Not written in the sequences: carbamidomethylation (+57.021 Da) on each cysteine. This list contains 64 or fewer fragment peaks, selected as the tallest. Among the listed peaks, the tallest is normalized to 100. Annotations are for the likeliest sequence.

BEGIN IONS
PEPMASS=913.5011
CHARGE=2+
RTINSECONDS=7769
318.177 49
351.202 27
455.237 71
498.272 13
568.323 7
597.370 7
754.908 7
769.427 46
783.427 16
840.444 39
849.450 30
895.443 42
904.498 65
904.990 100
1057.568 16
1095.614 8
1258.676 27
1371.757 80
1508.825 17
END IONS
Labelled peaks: {"318.18": "y3 +GNK", "455.24": "y4 +H", "568.32": "y5 +L", "1057.57": "y10", "597.37": "b5", "769.43": "b7 +GD", "1095.61": "b11", "1258.68": "b12 +Y", "1371.76": "b13 +L", "1508.83": "b14 +H", "754.91": "b14++", "783.43": "b15++ +G", "840.44": "b16++ +N", "904.50": "precursor-H2O++", "904.99": "precursor-NH3++"}
Proposed peptide: LVRVEGDVVGAYLHGNK
Match confidence: near certain
Other possibilities: -
Calculated monoisotopic mass: 1824.9846 Da; Bond coverage: 8 of 16; Protein match: Elongation factor Ts (tsf, Q88MH9); Position in protein: 135-151; Neutral mass: 1824.988 Da

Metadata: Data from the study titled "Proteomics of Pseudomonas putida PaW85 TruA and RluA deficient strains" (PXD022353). The sample under study is from Pseudomonas putida KT2440. Sample details: strain: PaW85 (KT2440 isogenic); material: whole cells; genotype: wild type; medium: M9 glucose + casamino acids; time: mid-log phase. Proteins were subjected to digestion with trypsin. Mass spectrometer used: LTQ Orbitrap XL.